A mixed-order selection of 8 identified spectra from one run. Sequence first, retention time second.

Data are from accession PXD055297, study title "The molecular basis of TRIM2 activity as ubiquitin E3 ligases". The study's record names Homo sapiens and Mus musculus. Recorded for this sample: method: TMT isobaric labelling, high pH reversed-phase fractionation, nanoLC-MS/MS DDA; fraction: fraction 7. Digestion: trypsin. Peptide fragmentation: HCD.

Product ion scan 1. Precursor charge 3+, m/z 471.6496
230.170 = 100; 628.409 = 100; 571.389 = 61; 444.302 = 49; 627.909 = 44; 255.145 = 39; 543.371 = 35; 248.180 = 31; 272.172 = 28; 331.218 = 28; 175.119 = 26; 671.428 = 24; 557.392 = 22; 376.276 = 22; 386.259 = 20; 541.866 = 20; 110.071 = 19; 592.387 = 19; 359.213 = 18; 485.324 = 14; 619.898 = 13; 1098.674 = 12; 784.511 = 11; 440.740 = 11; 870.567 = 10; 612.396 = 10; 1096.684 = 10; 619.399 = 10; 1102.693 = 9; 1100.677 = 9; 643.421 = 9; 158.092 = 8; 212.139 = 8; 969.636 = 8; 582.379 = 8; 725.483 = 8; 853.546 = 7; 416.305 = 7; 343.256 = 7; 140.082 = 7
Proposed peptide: [TMT6plex]-TIVQLK[TMT6plex]PR (almost certain, 99%)
Assigned peaks:
- cleaved tag, 230.17
- b6 2+, 571.39
- b2, 444.30
- y2-NH3, 255.15
- b3, 543.37
- y2, 272.17
- b1, 331.22
- y1, 175.12
- b4, 671.43
- y7 2+, 541.87
- y6 2+, 485.32
- b5, 784.51
- y5, 870.57
- y1-NH3, 158.09
- y6, 969.64
- y4-NH3, 725.48
- y5-NH3, 853.55
- a2, 416.31
Retention time: 48.1 min

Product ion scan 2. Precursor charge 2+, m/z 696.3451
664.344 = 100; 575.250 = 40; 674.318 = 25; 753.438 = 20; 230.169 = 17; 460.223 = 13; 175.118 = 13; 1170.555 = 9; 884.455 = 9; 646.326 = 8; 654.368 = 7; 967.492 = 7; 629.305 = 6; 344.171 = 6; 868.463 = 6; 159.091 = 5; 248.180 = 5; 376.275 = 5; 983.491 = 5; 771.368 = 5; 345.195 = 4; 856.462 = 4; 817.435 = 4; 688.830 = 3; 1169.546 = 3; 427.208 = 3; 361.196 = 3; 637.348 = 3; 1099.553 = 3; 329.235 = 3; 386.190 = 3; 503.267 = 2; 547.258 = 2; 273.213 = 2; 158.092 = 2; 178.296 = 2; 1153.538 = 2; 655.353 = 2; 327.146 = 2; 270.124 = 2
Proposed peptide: [TMT6plex]-DDDVPLM[Oxidation]WR (almost certain, 99%)
Assigned peaks:
- precursor-CH4SO 2+, 664.34
- b3, 575.25
- b4, 674.32
- y6-CH4SO, 753.44
- cleaved tag, 230.17
- b2, 460.22
- y1, 175.12
- b6, 884.46
- a4, 646.33
- y5-CH4SO, 654.37
- b7-CH4SO, 967.49
- y2-NH3, 344.17
- y7-CH4SO, 868.46
- W immonium, 159.09
- y8-CH4SO, 983.49
- b5, 771.37
- b1, 345.20
- a6, 856.46
- y6, 817.44
- y2, 361.20
- a3, 547.26
- y1-NH3, 158.09
Retention time: 59.8 min

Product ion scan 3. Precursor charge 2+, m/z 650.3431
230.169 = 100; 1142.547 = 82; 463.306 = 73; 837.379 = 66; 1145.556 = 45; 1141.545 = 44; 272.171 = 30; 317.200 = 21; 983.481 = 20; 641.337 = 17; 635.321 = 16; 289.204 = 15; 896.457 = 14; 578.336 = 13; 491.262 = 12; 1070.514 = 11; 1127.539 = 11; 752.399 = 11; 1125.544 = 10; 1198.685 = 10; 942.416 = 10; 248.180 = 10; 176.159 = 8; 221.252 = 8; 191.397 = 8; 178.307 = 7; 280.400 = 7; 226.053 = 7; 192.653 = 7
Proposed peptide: [TMT6plex]-SSSGSSDSK[TMT6plex] (almost certain, 99%)
Assigned peaks:
- cleaved tag, 230.17
- y2, 463.31
- b7, 837.38
- b1, 317.20
- y8, 983.48
- precursor-H2O 2+, 641.34
- b5, 635.32
- a1, 289.20
- y7, 896.46
- y3, 578.34
- b3, 491.26
- y5, 752.40
Retention time: 15.0 min

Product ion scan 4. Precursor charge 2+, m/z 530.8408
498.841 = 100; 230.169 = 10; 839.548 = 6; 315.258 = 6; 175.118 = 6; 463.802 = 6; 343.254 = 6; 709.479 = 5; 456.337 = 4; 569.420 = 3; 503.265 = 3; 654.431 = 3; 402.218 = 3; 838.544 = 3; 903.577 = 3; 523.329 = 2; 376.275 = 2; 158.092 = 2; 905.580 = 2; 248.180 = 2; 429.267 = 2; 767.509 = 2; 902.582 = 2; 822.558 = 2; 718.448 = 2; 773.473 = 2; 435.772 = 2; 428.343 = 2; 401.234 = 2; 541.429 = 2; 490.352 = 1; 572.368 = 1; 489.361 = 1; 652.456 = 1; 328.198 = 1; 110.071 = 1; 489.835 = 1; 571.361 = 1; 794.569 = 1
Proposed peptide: [TMT6plex]-ILLM[Oxidation]GLR (almost certain, 98%)
Assigned peaks:
- precursor-CH4SO 2+, 498.84
- cleaved tag, 230.17
- a1, 315.26
- y1, 175.12
- b1, 343.25
- b5-CH4SO, 709.48
- b2, 456.34
- b3, 569.42
- y6-CH4SO, 654.43
- y1-NH3, 158.09
- b6-CH4SO, 822.56
- b5, 773.47
- a2, 428.34
- a3, 541.43
- b4-CH4SO, 652.46
- y3-NH3, 328.20
Retention time: 70.5 min

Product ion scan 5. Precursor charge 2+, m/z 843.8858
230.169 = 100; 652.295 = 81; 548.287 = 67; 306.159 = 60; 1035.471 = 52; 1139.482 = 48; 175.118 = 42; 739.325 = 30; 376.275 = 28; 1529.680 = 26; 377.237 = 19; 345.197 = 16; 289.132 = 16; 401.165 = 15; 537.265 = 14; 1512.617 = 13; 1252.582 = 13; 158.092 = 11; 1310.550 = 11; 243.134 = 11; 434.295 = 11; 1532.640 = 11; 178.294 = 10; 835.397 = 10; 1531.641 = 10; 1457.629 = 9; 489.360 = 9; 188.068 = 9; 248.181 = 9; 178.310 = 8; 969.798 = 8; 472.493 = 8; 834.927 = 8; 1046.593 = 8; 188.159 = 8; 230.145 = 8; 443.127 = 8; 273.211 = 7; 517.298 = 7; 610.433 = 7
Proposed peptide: [TMT6plex]-FC[Carbamidomethyl]DSPTSDLEMR (almost certain, 99%)
Assigned peaks:
- cleaved tag, 230.17
- b3, 652.30
- y4, 548.29
- y2, 306.16
- y9, 1035.47
- b8, 1139.48
- y1, 175.12
- b4, 739.33
- b1, 377.24
- y2-NH3, 289.13
- internal DSPT, 401.17
- b2, 537.27
- b9, 1252.58
- y1-NH3, 158.09
- internal LE, 243.13
Retention time: 58.0 min

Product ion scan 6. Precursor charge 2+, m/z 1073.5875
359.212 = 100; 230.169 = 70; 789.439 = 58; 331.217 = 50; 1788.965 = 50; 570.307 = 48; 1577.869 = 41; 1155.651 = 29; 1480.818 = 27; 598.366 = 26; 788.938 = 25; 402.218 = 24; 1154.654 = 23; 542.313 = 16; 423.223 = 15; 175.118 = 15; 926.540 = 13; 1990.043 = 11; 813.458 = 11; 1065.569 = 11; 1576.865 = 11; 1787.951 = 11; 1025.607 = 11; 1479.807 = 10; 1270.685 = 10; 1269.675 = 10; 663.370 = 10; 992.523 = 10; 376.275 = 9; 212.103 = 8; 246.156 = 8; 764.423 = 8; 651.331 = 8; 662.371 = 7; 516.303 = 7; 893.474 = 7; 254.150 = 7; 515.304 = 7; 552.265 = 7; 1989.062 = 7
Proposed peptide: [TMT6plex]-EPNPPIDEVINTPGVVAR (almost certain, 99%)
Assigned peaks:
- b1, 359.21
- cleaved tag, 230.17
- a1, 331.22
- b3, 570.31
- y11 M+1, 1155.65
- y6, 598.37
- y15 2+, 788.94
- y11, 1154.65
- a3, 542.31
- internal PPID, 423.22
- y1, 175.12
- y9, 926.54
- y8, 813.46
- y15, 1576.87
- y17, 1787.95
- y10, 1025.61
- y14, 1479.81
- y12 M+1, 1270.69
- y12, 1269.68
- b7, 992.52
- internal PN, 212.10
- y2, 246.16
- internal PPIDEV, 651.33
- internal PGV, 254.15
- internal PPIDE, 552.27
Retention time: 71.7 min

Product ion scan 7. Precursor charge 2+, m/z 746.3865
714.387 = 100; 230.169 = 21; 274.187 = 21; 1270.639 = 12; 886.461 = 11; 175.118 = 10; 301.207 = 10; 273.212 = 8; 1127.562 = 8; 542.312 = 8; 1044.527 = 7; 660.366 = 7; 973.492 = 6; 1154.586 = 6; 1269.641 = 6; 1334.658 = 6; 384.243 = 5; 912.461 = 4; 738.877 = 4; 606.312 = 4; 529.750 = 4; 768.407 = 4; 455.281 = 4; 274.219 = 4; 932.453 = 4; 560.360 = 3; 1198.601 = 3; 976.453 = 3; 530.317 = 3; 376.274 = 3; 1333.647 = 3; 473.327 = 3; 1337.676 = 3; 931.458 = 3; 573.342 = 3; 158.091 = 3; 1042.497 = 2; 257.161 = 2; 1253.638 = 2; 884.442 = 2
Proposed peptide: [TMT6plex]-AM[Oxidation]ASPESGLEVR (almost certain, 99%)
Assigned peaks:
- precursor-CH4SO 2+, 714.39
- cleaved tag, 230.17
- y2, 274.19
- y8, 886.46
- y1, 175.12
- b1, 301.21
- a1, 273.21
- y11-CH4SO, 1127.56
- b4-CH4SO, 542.31
- y10, 1044.53
- y6, 660.37
- y9, 973.49
- b10-CH4SO, 1154.59
- b2-CH4SO, 384.24
- b8-CH4SO, 912.46
- b4, 606.31
- b6-CH4SO, 768.41
- b3-CH4SO, 455.28
- b8, 976.45
- y1-NH3, 158.09
- y2-NH3, 257.16
Retention time: 35.7 min

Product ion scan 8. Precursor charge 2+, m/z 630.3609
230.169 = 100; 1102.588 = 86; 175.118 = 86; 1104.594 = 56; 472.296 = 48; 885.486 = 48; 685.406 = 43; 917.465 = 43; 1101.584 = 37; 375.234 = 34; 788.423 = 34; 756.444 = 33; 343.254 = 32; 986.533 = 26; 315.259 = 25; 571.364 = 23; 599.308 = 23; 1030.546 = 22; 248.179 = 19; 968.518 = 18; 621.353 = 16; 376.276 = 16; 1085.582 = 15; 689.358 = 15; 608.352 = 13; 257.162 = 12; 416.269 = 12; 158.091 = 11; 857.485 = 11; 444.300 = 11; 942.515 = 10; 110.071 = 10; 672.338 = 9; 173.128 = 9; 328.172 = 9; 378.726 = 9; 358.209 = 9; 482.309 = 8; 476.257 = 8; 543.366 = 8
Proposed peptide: [TMT6plex]-LEVNAETVR (almost certain, 99%)
Assigned peaks:
- cleaved tag, 230.17
- y1, 175.12
- b2, 472.30
- b6, 885.49
- b4, 685.41
- y8, 917.47
- y3, 375.23
- y7, 788.42
- b5, 756.44
- b1, 343.25
- b7, 986.53
- a1, 315.26
- b3, 571.36
- b7-H2O, 968.52
- precursor-H2O 2+, 621.35
- y6, 689.36
- y2-NH3, 257.16
- y1-NH3, 158.09
- a6, 857.49
- a2, 444.30
- y3-NH3, 358.21
- a3, 543.37
Retention time: 43.8 min